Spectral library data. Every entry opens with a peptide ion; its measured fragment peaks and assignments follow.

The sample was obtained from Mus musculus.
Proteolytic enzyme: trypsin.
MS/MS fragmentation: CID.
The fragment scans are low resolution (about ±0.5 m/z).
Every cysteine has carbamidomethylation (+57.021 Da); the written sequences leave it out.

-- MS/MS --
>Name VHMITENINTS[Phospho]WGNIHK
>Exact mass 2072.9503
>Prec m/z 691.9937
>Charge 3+
Mass | intensity | assignment
--- | --- | ---
237.41 | 49 | 
368.15 | 49 | b3
369.30 | 36 | 
481.42 | 49 | 
546.17 | 31 | 
559.11 | 41 | 
564.02 | 135 | 
568.39 | 81 | y5
569.55 | 80 | 
577.29 | 57 | 
579.33 | 29 | 
583.39 | 29 | 
587.21 | 48 | 
594.47 | 46 | 
605.00 | 29 | 
617.78 | 38 | 
621.20 | 42 | 
622.45 | 29 | 
625.32 | 44 | 
626.20 | 48 | 
626.92 | 79 | 
628.11 | 75 | 
630.56 | 77 | 
634.23 | 110 | 
634.92 | 58 | 
636.47 | 38 | 
638.49 | 72 | 
639.21 | 56 | 
642.66 | 207 | 
643.38 | 214 | b16+++
644.03 | 95 | 
644.87 | 161 | 
645.84 | 74 | 
646.85 | 54 | 
647.80 | 245 | 
648.66 | 89 | 
649.61 | 61 | 
652.32 | 55 | 
653.65 | 999 | 
654.53 | 117 | 
659.17 | 517 | 
659.85 | 589 | 
660.80 | 123 | 
661.67 | 46 | 
662.71 | 55 | 
664.97 | 128 | 
667.30 | 38 | 
668.29 | 68 | 
669.29 | 47 | 
672.87 | 76 | 
674.85 | 495 | 
676.80 | 111 | 
678.30 | 33 | 
679.76 | 88 | 
680.73 | 350 | 
682.69 | 98 | y11++
683.53 | 57 | 
717.49 | 29 | 
728.85 | 36 | 
742.38 | 39 | 
743.68 | 31 | 
748.40 | 38 | 
754.54 | 29 | 
797.66 | 60 | 
804.98 | 62 | 
806.59 | 34 | 
808.85 | 31 | 
810.82 | 53 | 
818.54 | 34 | 
819.44 | 54 | 
820.64 | 44 | 
825.25 | 90 | b7
826.58 | 47 | 
840.83 | 34 | 
845.37 | 56 | 
848.29 | 41 | 
849.21 | 37 | 
853.37 | 35 | 
854.07 | 146 | y14++
855.20 | 41 | 
856.40 | 32 | 
861.64 | 171 | 
862.61 | 99 | 
870.90 | 65 | 
880.16 | 58 | 
882.42 | 74 | 
892.20 | 29 | 
893.07 | 38 | 
910.61 | 70 | 
919.63 | 476 | y15++
920.60 | 235 | 
921.41 | 70 | 
938.63 | 68 | 
939.54 | 48 | 
964.50 | 73 | 
965.56 | 35 | 
1023.43 | 36 | 
1036.12 | 52 | 
1136.76 | 36 | 
1137.63 | 31 | 
Conf.: probable
Lower-ranked matches: VHMITENINT[Phospho]SWGNIHK	outside chance